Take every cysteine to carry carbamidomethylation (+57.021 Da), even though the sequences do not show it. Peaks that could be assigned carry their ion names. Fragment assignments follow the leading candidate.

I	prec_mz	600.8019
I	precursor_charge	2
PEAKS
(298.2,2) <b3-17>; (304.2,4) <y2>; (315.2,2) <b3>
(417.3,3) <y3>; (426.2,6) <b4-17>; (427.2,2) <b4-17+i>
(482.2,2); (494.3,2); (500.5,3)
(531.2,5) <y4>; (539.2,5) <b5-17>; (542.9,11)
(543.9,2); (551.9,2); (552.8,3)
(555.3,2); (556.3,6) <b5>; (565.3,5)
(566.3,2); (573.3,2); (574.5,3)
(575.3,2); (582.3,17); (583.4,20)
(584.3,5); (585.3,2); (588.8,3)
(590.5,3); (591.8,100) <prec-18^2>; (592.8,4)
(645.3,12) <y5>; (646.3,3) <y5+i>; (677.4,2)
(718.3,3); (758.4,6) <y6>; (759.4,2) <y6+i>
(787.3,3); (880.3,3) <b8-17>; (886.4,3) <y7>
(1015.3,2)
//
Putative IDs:
  QGEQLNNIER - 0.99
Modified residues: none; Monoisotopic mass: 1199.5895 Da; Precursor error: -0.2 ppm; Backbone bonds with an ion: 6 of 9; Precursor neutral mass: 1199.589 Da; Residues whose order the peaks leave open: Q1-E3, E9-R10

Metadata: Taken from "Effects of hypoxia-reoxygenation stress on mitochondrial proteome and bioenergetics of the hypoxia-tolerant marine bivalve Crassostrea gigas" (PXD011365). The sample was sourced from Magallana gigas. Experimental condition: material: gill mitochondria; extract: phosphoprotein-enriched mitochondrial proteins. The enzyme used for digestion was trypsin. Fragment m/z values are accurate only to about 0.5.